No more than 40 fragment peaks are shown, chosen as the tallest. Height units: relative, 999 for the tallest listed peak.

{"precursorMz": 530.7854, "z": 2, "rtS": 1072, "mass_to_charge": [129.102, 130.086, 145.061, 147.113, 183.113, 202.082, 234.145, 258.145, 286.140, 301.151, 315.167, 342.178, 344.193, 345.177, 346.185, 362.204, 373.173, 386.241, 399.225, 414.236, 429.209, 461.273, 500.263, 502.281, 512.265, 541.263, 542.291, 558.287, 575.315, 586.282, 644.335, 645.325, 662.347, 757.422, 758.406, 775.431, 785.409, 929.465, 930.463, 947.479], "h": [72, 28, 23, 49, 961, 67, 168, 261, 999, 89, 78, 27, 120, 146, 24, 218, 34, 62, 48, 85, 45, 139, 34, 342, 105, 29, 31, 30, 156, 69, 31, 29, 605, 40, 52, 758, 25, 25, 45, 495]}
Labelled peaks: b2 at 286.140, y7 at 775.431, y6 at 662.347, y8 at 947.479, a2 at 258.145, y3 at 362.204, y2 at 234.145, y5 at 575.315, y3-NH3 at 345.177, y4 at 461.273, y3-H2O at 344.193, internal SNV at 301.151, internal LSNV at 414.236, internal LSN at 315.167, y1-H2O at 129.102, internal SN at 202.082, y7-NH3 at 758.406, y1 at 147.113, b3 at 399.225, internal SNVQ at 429.209, y7-H2O at 757.422, internal D(+57.02)LS at 373.173, y6-H2O at 644.335, y5-NH3 at 558.287, y6-NH3 at 645.325, y1-NH3 at 130.086, internal NVQ at 342.178, y8-H2O at 929.465
Candidates:
#1 LD(+57.02)LSNVQSK (prob. 90%)
Formula: C44H77N13O17; Mass error: +0.2 ppm; Bond coverage: 8 of 8; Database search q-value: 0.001; Order not shown by the fragments: none

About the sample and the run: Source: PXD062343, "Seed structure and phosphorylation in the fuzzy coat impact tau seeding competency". Sampled organism(s): Homo sapiens. The study asks how tau filament core structure and phosphorylation of the disordered fuzzy coat affect tau seeding in primary neurons and mice. For the proteomics part, tau was phosphorylated in vitro with single kinases (CK1 delta, GSK3 beta, SAPK4) or a combination of all three. Excised gel bands were analysed by LC-MS/MS to map phosphorylation sites against untreated tau, with one run per treatment. Sample conditions: treatment: GSK3 beta + SAPK4 (MAPK13) + CK1 delta kinases. The peptides come from proteins digested with trypsin. Mass spectrometer: Orbitrap Exploris 480. Fragmentation method: HCD.